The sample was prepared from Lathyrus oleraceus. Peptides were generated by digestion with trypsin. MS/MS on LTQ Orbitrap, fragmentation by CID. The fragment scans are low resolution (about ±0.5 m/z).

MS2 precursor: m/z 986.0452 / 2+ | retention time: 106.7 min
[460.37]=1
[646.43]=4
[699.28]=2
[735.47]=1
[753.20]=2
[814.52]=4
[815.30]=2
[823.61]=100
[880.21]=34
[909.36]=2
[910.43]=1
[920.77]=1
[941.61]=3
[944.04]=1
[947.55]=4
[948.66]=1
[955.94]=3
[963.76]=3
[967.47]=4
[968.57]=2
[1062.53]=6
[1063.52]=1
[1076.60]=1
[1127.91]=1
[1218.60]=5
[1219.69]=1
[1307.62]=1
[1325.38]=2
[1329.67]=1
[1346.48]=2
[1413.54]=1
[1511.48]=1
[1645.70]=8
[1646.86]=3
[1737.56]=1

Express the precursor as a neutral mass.
The value is 1970.076 Da, the product of (m/z − 1.00728) and 2.

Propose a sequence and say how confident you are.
{"VILPSDQGVDSTIWLLSK": 0.99}

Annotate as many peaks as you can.
ion	m/z
y5	646.43
y8	947.55
y9	1062.53
y11	1218.60
y12	1346.48
y15	1645.70
y15++	823.61
y16++	880.21
b9	909.36
y15-H2O++	814.52
y8 isotope	948.66
y9 isotope	1063.52
y11 isotope	1219.69
y15 isotope	1646.86

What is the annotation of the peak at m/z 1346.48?
At m/z 1346.48: y12, corresponding to the last 12 residues (QGVDSTIWLLSK), charge 1+.

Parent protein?
Lipoxygenase (KIW84_024347, A0A9D4YFD1, Pisum sativum), residues 495 to 512; the same sequence is also encoded elsewhere (other genes: 1).

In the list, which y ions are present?
y5, y8, y9, y11, y12, y15 and y16.